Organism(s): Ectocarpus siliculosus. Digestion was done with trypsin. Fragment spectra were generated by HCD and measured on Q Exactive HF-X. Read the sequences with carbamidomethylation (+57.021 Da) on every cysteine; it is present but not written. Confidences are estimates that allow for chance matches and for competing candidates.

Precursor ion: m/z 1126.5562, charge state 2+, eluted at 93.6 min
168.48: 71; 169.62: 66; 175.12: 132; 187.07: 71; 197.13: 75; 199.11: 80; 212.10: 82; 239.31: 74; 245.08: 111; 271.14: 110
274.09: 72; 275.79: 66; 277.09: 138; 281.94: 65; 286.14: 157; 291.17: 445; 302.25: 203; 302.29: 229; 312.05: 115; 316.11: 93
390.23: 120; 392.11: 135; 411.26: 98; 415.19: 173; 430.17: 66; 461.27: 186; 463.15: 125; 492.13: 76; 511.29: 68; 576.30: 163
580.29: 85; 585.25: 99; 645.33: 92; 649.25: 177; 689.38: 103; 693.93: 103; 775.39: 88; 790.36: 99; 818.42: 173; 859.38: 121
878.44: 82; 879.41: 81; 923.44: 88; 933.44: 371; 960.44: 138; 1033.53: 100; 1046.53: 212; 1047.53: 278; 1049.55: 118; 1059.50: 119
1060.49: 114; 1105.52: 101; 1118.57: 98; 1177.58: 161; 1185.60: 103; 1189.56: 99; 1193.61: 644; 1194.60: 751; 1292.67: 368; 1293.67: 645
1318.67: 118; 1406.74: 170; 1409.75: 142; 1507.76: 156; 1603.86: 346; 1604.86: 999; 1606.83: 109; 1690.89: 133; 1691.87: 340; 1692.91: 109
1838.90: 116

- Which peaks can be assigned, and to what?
  1193.61: y11, 291.17: y3, 933.44: y9, 1292.67: y12, 1603.86: y15, 1047.53: y10 13C, 1046.53: y10, 461.27: y5, 649.25: b6, 415.19: b4, 818.42: y8, 576.30: y6, 286.14: b3, 960.44: b9, 392.11: internal DEM(ox), 1690.89: y16, 463.15: internal ADEM(ox), 390.23: y4, 1059.50: b10, 689.38: y7, 316.11: internal ADE

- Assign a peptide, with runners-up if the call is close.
  VADEM(ox)SPTLVFIDEIDAVGSK
Match confidence: secure, 99%
Other contenders: none in contention

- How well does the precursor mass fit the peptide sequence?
  The theoretical value, m/z 1126.5538, yields a relative error of +2.2 ppm.

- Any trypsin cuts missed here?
  No.

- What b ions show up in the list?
  b3, b4, b6, b9 and b10.

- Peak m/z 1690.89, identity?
  m/z 1690.89 = y16; the last 16 residues (SPTLVFIDEIDAVGSK), charge 1+.